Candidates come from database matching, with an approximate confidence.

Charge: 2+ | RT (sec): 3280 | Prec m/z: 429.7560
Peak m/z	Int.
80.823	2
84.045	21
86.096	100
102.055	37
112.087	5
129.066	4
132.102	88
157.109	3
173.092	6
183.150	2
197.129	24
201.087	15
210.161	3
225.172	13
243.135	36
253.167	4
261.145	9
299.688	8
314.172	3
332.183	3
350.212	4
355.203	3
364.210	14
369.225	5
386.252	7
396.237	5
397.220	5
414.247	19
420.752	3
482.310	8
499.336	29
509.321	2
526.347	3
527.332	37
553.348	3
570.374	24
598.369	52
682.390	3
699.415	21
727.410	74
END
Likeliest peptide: RKELAEL (35%) / RLGSIAEI (25%) / another sequence or form (40%)
More than one peptide fits the precursor and some of the fragments.
Observed mass: 857.497 Da
Peak labels (best match): y1 (132.102), y2 (261.145), y3 (332.183), b3 (414.247), b4 (527.332), b5 (598.369), b5++ (299.688), b6 (727.410), b6++ (364.210), y2-H2O (243.135), y3-H2O (314.172), b3-H2O (396.237), b3-NH3 (397.220), b4-H2O (509.321), b6-H2O++ (355.203), a3 (386.252), a4 (499.336), a5 (570.374), a6 (699.415), parent-H2O++ (420.752), internal-AE-CO (173.092), internal-AE (201.087), immonium E-H2O (84.045), immonium L/I (86.096), immonium E (102.055), immonium R-NH3 (112.087)

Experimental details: In terms of species, the sample is from Homo sapiens. Recorded for this sample: run type: fraction series; strain: SK-N-MC expressing HLA-A*02:01; material: cells; health: Ewing sarcoma; treatment: interferon gamma; dose: 100 IU/mL; time: 24 h; extract: HLA class I peptides (bb7.2 immunoprecipitation); fraction: 10. No protease digestion was performed before the peptides were measured. For these measurements the instrument was Orbitrap Fusion and fragmentation was done by HCD.